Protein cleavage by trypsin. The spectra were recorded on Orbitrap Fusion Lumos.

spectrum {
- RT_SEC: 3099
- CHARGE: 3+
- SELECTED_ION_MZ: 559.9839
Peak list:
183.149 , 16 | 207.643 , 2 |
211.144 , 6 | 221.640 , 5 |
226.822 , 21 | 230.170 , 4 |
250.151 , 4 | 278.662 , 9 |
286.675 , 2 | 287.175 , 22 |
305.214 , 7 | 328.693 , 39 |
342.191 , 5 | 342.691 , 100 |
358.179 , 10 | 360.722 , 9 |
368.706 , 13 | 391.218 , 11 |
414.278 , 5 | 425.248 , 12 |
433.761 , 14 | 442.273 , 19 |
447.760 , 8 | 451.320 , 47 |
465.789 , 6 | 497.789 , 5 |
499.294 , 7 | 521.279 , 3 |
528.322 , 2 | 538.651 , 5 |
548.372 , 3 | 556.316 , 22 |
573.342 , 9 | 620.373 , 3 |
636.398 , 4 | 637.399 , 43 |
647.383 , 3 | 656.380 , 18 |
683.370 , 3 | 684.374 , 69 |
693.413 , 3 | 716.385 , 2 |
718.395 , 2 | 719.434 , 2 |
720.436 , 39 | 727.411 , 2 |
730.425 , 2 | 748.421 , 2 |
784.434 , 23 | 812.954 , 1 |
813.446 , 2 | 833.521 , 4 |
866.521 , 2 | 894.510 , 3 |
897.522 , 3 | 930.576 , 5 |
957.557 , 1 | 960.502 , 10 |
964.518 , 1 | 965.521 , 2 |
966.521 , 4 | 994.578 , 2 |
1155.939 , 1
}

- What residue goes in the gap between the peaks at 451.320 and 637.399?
  It works out to 186.079, which fits tryptophan (W) (residue mass 186.079).

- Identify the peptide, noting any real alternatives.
  1. [TMTpro]-HGGQPIM[Oxidation]WK[TMTpro], almost certain, 99%

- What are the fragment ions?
  451.32 y(1); 637.40 y(2); 784.43 y(3); 897.52 y(4); 994.58 y(5); 497.79 y(5)++; 442.27 b(1); 221.64 b(1)++; 499.29 b(2); 250.15 b(2)++; 556.32 b(3); 278.66 b(3)++; 684.37 b(4); 342.69 b(4)++; 391.22 b(5)++; 894.51 b(6); 447.76 b(6)++; 521.28 b(7)++; 620.37 y(2)-NH3; 720.44 y(3)-CH4SO; 833.52 y(4)-CH4SO; 930.58 y(5)-CH4SO; 465.79 y(5)-CH4SO++; 414.28 a(1); 528.32 a(3); 656.38 a(4); 866.52 a(6); 538.65 p-CH4SO+++; 183.15 PI-CO internal; 211.14 PI internal; 358.18 PIM[Oxidation] internal; 305.21 intact tag

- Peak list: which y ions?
  y1, y2, y3, y4 and y5.

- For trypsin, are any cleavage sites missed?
  The peptide contains none.

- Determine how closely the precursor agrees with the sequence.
  Compared with the calculated m/z (559.9845), the error amounts to -1.1 ppm.